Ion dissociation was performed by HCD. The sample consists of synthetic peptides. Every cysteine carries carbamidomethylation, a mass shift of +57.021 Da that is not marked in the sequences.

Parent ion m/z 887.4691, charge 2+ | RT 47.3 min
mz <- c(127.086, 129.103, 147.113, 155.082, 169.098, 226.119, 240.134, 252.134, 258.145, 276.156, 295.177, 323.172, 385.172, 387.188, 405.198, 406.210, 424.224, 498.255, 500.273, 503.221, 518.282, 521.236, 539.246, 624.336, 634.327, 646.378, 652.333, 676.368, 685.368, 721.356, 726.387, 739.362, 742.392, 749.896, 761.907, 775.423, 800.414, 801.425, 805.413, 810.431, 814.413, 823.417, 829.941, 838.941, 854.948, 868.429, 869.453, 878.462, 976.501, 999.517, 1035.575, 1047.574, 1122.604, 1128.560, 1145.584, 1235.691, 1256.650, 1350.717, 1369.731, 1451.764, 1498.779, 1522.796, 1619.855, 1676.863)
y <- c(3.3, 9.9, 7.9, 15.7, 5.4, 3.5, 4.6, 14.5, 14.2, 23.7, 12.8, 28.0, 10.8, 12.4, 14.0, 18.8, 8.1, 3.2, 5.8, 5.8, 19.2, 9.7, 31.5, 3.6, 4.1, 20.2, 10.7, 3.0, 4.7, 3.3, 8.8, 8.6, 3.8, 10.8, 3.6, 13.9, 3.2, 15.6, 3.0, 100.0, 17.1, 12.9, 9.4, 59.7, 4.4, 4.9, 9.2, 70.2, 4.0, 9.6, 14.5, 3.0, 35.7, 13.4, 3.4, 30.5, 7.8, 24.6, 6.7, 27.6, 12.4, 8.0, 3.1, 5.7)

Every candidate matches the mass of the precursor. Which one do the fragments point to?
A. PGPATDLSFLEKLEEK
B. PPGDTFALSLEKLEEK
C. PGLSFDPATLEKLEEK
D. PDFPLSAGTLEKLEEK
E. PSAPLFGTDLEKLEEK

Candidate A. Matched b and y fragment ions: 33 for A, 19 for B, 19 for C, 16 for D and 16 for E.

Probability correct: 99%
Ions assigned:
147.113  y1 +K
276.156  y2 +E
405.198  y3 +E
518.282  y4 +L
646.378  y5 +K
775.423  y6 +E
1035.575  y8 +FL
1122.604  y9 +S
1235.691  y10 +L
1350.717  y11 +D
1451.764  y12 +T
726.387  y12++
1522.796  y13 +A
761.907  y13++
1619.855  y14 +P
810.431  y14++
1676.863  y15 +G
838.941  y15++
155.082  b2 +PG
252.134  b3 +P
323.172  b4 +A
424.224  b5 +T
539.246  b6 +D
652.333  b7 +L
739.362  b8 +S
999.517  b10 +FL
1128.560  b11 +E
1256.650  b12 +K
1369.731  b13 +L
685.368  b13++
1498.779  b14 +E
749.896  b14++
814.413  b15++ +E
129.103  y1-H2O
258.145  y2-H2O
387.188  y3-H2O
500.273  y4-H2O
801.425  y14-H2O++
829.941  y15-H2O++
406.210  b5-H2O
521.236  b6-H2O
721.356  b8-H2O
676.368  b13-H2O++
805.413  b15-H2O++
127.086  a2
295.177  a4
624.336  a7
878.462  parent-H2O++
169.098  PA internal
226.119  GPA internal
385.172  PATD internal
498.255  PATDL internal